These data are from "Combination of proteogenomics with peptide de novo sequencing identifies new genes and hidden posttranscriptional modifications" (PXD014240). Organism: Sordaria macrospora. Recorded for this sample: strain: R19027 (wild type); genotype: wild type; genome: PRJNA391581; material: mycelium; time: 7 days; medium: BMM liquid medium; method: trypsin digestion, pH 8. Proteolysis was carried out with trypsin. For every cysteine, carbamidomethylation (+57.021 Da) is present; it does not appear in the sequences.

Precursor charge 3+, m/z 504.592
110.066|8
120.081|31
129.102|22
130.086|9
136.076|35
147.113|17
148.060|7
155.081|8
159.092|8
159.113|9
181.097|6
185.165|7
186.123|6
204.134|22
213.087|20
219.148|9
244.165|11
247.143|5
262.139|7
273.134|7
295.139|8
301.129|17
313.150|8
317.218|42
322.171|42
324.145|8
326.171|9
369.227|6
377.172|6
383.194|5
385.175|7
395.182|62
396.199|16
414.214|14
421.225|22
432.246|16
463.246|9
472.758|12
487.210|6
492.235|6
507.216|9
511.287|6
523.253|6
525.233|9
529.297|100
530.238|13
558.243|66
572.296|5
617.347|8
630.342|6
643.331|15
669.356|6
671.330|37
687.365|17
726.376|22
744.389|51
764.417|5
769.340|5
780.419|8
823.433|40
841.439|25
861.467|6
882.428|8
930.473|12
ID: AWHYIPGGTPDLGK
Confidence in the match: very high, 99%
Modified residues: none | Theoretical neutral mass: 1510.7569 Da | Explained intensity: 75% | Neutral mass: 1510.754 Da
Peaks accounted for:
* 147.11 = y1
* 204.13 = y2
* 317.22 = y3
* 159.11 = y3^2
* 432.25 = y4
* 529.30 = y5
* 630.34 = y6
* 687.37 = y7
* 744.39 = y8
* 841.44 = y9
* 421.23 = y9^2
* 395.18 = b3
* 558.24 = b4
* 671.33 = b5
* 882.43 = b8
* 492.24 = b9^2
* 129.10 = y1-H2O
* 130.09 = y1-NH3
* 186.12 = y2-H2O
* 511.29 = y5-H2O
* 669.36 = y7-H2O
* 726.38 = y8-H2O
* 823.43 = y9-H2O
* 377.17 = b3-H2O
* 643.33 = a5
* 155.08 = internal PG
* 213.09 = internal PD
* 273.13 = internal HY-CO
* 301.13 = internal HY
* 313.15 = internal PGGT
* 324.15 = internal WH
* 326.17 = internal PDL
* 383.19 = internal PDLG
* 414.21 = internal HYI
* 487.21 = internal WHY
* 525.23 = internal PGGTPD
* 136.08 = Y immonium
* 159.09 = W immonium